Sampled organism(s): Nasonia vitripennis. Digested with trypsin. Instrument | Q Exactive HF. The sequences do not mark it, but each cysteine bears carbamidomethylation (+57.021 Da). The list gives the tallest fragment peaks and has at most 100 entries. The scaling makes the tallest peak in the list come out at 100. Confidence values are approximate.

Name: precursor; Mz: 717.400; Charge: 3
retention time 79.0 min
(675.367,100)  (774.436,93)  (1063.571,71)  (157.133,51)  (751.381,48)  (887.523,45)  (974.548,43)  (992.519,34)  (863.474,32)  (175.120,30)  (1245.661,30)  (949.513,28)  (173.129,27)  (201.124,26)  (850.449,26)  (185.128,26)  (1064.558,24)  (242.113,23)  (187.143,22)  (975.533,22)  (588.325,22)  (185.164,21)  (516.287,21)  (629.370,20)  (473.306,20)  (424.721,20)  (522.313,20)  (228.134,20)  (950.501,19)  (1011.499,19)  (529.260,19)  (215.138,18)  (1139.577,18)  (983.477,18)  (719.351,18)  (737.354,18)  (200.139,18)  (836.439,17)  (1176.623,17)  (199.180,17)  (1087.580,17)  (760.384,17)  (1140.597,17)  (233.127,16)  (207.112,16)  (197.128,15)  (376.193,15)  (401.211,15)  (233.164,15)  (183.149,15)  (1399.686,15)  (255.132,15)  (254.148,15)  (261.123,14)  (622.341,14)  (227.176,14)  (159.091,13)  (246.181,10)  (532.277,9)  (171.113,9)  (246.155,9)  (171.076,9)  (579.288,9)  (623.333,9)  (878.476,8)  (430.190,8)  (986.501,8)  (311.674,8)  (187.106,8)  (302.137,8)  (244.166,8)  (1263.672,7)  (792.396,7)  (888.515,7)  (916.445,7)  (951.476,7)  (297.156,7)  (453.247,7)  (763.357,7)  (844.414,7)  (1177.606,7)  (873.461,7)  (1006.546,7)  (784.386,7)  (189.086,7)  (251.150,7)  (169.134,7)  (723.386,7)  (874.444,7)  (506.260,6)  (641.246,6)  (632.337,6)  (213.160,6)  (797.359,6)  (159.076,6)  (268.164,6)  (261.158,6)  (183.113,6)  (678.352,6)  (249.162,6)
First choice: ASLNDVHIVNLSLVSDVQVK
Probability correct: 99%
Molecular formula: C94H160N26O31
Bond coverage: 12 of 19
Source protein: LSM12 anticodon-binding domain-containing protein (100120272, A0A7M7G878)
Annotated peaks: 675.367 (y6+), 774.436 (y7+), 1063.571 (b10+), 887.523 (y8+), 974.548 (y9+), 1245.661 (b12-H2O+), 949.513 (b9+), 850.449 (b8+), 588.325 (y5+), 473.306 (y4+), 719.351 (b7-H2O+), 737.354 (b7+), 1176.623 (b11+), 254.148 (b3-H2O+), 246.181 (y2+), 532.277 (b10++), 623.333 (b12-H2O++), 430.190 (int(SLND)), 302.137 (int(VSD)), 244.166 (a3+), 1263.672 (b12+), 632.337 (b12++), 159.076 (b2+)